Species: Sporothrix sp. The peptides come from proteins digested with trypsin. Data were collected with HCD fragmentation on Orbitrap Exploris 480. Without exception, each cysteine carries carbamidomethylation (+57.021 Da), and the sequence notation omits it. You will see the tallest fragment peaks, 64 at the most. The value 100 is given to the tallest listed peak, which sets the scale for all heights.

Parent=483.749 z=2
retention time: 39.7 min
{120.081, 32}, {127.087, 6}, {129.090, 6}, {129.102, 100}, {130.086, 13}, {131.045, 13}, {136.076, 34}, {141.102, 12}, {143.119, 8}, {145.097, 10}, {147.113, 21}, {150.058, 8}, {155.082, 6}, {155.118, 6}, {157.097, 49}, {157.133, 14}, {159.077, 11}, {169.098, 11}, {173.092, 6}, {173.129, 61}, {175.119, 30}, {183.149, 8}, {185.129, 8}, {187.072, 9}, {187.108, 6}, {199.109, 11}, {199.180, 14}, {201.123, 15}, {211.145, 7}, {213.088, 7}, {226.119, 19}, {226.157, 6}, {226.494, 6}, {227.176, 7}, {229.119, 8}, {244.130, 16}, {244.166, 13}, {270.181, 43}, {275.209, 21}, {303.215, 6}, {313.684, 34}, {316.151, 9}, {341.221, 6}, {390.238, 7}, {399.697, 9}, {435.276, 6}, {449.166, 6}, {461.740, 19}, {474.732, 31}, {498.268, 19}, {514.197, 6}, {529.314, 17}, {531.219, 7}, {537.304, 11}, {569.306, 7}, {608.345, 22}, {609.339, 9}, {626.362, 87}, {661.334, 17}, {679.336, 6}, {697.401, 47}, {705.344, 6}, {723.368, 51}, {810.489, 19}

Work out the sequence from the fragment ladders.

The neutral mass is 965.483 Da for the 2+ precursor at m/z 483.749.

Start at 19.018 (water plus a proton) and follow the y series from the C-terminus:
y1 147.113: +128.095 = K
y2 275.209: +128.096 = K
y3 390.238: +115.029 = D
y4 537.304: +147.066 = F
y5 608.345: +71.041 = A
y6 723.368: +115.023 = D
Gap from the last y ion to MH+: 243.12 = a gap that fits D + K, or R + S (order open)

b series, N-terminal residue first, counted from a proton (1.007):
b1 131.045: +130.038 = S with the terminal +43.01
b2 244.130: +113.085 = L/I

So the match is [Carbamyl]-SIDAFDKK, and its mass works out to 965.482 Da. Note that the steps do not separate L from I.

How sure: 0.85
Matched peaks: F immonium (120.081); y1-H2O (129.102); y1-NH3 (130.086); b1 (131.045); y1 (147.113); b2-H2O (226.119); b2 (244.130); y2 (275.209); y3 (390.238); internal-DAFD (449.166); y4 (537.304); y5 (608.345); y6 (723.368)